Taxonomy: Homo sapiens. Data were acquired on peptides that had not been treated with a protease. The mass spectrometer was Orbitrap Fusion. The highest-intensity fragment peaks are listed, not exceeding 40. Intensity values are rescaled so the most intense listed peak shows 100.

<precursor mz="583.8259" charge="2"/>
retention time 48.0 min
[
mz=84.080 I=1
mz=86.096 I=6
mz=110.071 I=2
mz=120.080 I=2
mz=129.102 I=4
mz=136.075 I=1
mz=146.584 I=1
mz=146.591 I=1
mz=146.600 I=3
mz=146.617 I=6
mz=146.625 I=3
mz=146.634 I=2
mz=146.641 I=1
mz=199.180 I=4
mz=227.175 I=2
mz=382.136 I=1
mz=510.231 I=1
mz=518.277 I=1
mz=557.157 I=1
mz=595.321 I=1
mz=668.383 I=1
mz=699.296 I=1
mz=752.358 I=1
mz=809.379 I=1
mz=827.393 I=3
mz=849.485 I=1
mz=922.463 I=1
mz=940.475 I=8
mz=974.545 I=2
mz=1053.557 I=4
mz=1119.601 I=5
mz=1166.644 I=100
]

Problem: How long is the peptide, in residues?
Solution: 10 residues.

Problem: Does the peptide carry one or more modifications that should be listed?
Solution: The answer is no.

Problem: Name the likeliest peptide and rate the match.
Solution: LLLKEDHEGL
Confidence: high

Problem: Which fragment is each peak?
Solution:
1166.644	precursor+
940.475	y8+
86.096	immonium L/I
199.180	a2+
1053.557	y9+
827.393	y7+
227.175	b2+
110.071	immonium H
382.136	internal EDH
699.296	y6+
84.080	immonium K-NH3
510.231	internal KEDH
849.485	b7+
809.379	y7-H2O+
922.463	y8-H2O+
518.277	b9++

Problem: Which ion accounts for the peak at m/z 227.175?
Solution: Assignment for m/z 227.175: b2+, i.e. the first 2 residues (LL), charge 1+.